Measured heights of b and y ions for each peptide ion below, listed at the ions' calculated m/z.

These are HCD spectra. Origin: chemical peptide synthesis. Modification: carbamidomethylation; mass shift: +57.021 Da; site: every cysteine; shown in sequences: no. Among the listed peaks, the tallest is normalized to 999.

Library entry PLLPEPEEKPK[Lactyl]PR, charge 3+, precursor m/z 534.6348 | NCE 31
[526.79:999] [y(8)++], [211.14:995] [b(2)+],
[639.84:566] [y(10)++], [569.34:410] [y(4)+],
[696.38:329] [y(11)++], [175.12:305] [y(1)+],
[1052.57:251] [y(8)+], [324.23:125] [b(3)+],
[272.17:94] [y(2)+], [826.48:90] [y(6)+],
[550.32:66] [b(5)+], [591.31:51] [y(9)++],
[752.92:49] [y(12)++], [955.52:39] [y(7)+],
[285.17:37] [y(4)++], [1181.62:33] [y(9)+],
[776.42:31] [b(7)+], [1278.67:29] [y(10)+],
[647.38:19] [b(6)+], [421.28:15] [b(4)+],
[905.46:4] [b(8)+], [472.29:4] [y(3)+]

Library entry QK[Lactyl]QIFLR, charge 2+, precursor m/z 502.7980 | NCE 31
[676.41:999] [y(5)+], [435.27:995] [y(3)+],
[548.36:611] [y(4)+], [175.12:564] [y(1)+],
[288.20:465] [y(2)+], [329.18:208] [b(2)+],
[876.53:143] [y(6)+], [457.24:51] [b(3)+],
[570.32:32] [b(4)+], [338.71:24] [y(5)++],
[438.77:24] [y(6)++]

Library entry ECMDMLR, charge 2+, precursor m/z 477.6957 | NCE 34
[665.31:999] [y(5)+], [534.27:841] [y(4)+],
[419.24:654] [y(3)+], [175.12:480] [y(1)+],
[288.20:239] [y(2)+], [825.34:96] [y(6)+],
[290.08:75] [b(2)+], [413.17:23] [y(6)++]

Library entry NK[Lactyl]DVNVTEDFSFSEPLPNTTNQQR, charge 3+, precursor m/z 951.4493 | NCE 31
[958.47:999] [y(8)+], [1168.61:951] [y(10)+],
[479.74:813] [y(8)++], [175.12:474] [y(1)+],
[315.17:380] [b(2)+], [742.37:350] [b(6)+],
[486.74:232] [b(8)++], [529.26:196] [b(4)+],
[430.19:196] [b(3)+], [861.42:181] [y(7)+],
[431.21:149] [y(7)++], [1105.52:136] [y(19)++],
[643.30:128] [b(5)+], [545.28:125] [y(4)+],
[1384.68:107] [y(12)+], [747.37:95] [y(6)+],
[1269.59:79] [y(22)++], [1087.49:77] [b(9)+],
[1684.73:69] [b(14)+], [1275.59:65] [b(22)++],
[303.18:59] [y(2)+], [661.30:56] [b(11)++],
[649.33:55] [y(11)++], [158.09:42] [b(2)++],
[584.81:38] [y(10)++], [972.46:36] [b(8)+],
[843.42:34] [b(7)+], [1234.56:28] [b(10)+],
[1162.54:15] [y(20)++], [883.43:13] [y(15)++],
[734.83:12] [b(12)++], [1369.65:11] [y(23)++],
[544.25:6] [b(9)++]

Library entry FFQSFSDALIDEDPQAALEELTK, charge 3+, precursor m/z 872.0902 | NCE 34
[1099.60:999] [y(10)+], [874.49:642] [y(8)+],
[803.45:452] [y(7)+], [550.30:425] [y(10)++],
[732.41:352] [y(6)+], [619.33:310] [y(5)+],
[248.16:251] [y(2)+], [490.29:250] [y(4)+],
[423.20:220] [b(3)+], [1002.55:201] [y(9)+],
[147.11:198] [y(1)+], [930.40:196] [b(8)+],
[1458.70:190] [y(13)+], [1214.63:189] [y(11)+],
[295.14:161] [b(2)+], [361.24:155] [y(3)+],
[1043.48:124] [b(9)+], [859.36:105] [b(7)+],
[1343.67:97] [y(12)+], [510.23:80] [b(4)+],
[1571.78:41] [y(14)+], [657.30:38] [b(5)+],
[1156.57:31] [b(10)+], [744.34:31] [b(6)+],
[607.82:19] [y(11)++]

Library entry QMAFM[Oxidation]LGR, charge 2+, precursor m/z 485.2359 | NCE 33
[710.37:999] [y(6)+], [492.26:855] [y(4)+],
[345.22:849] [y(3)+], [639.33:601] [y(5)+],
[232.14:552] [y(2)+], [175.12:367] [y(1)+],
[320.17:288] [y(5)++], [841.41:159] [y(7)+],
[260.11:121] [b(2)+], [331.14:88] [b(3)+],
[246.63:26] [y(4)++], [355.69:22] [y(6)++]

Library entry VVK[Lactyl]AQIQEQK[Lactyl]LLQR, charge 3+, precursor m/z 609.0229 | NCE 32
[529.35:999] [y(4)+], [175.12:932] [y(1)+],
[598.36:771] [b(5)+], [729.46:761] [y(5)+],
[303.18:739] [y(2)+], [416.26:730] [y(3)+],
[986.56:675] [y(7)+], [857.52:598] [y(6)+],
[399.26:571] [b(3)+], [470.30:442] [b(4)+],
[711.44:369] [b(6)+], [199.14:322] [b(2)+],
[1114.62:254] [y(8)+], [968.54:215] [b(8)+],
[1096.60:131] [b(9)+], [839.50:129] [b(7)+],
[299.68:107] [b(5)++], [548.80:106] [b(9)++],
[420.25:96] [b(7)++], [356.22:87] [b(6)++],
[365.23:81] [y(5)++], [429.26:65] [y(6)++],
[557.81:56] [y(8)++], [1227.71:35] [y(9)+],
[1355.76:29] [y(10)+], [484.77:26] [b(8)++],
[648.86:24] [b(10)++], [614.36:11] [y(9)++],
[863.50:11] [y(13)++], [1296.72:6] [b(10)+],
[1409.80:6] [b(11)+]

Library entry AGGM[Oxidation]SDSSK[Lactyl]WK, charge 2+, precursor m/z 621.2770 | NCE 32
[909.43:999] [y(7)+], [333.19:557] [y(2)+],
[186.09:520] [b(3)+], [620.34:446] [y(4)+],
[822.40:445] [y(6)+], [707.37:397] [y(5)+],
[147.11:337] [y(1)+], [333.12:287] [b(4)+],
[129.07:200] [b(2)+], [1170.51:158] [y(10)+],
[528.74:113] [y(8)++], [533.31:88] [y(3)+],
[535.18:80] [b(6)+], [585.76:58] [y(10)++],
[420.15:56] [b(5)+], [1113.49:23] [y(9)+],
[1056.47:10] [y(8)+], [557.25:10] [y(9)++],
[909.36:8] [b(9)+], [622.21:3] [b(7)+]

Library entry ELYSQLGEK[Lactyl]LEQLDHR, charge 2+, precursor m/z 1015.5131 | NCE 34
[312.18:999] [y(2)+], [1296.65:877] [y(10)+],
[175.12:498] [y(1)+], [1409.74:387] [y(11)+],
[243.13:296] [b(2)+], [797.39:286] [y(6)+],
[910.47:278] [y(7)+], [1110.59:264] [y(8)+],
[1239.63:157] [y(9)+], [668.35:141] [y(5)+],
[540.29:130] [y(4)+], [1624.83:110] [y(13)+],
[1537.80:103] [y(12)+], [427.20:101] [y(3)+],
[734.37:76] [b(6)+], [406.20:74] [b(3)+],
[705.37:67] [y(11)++], [493.23:62] [b(4)+]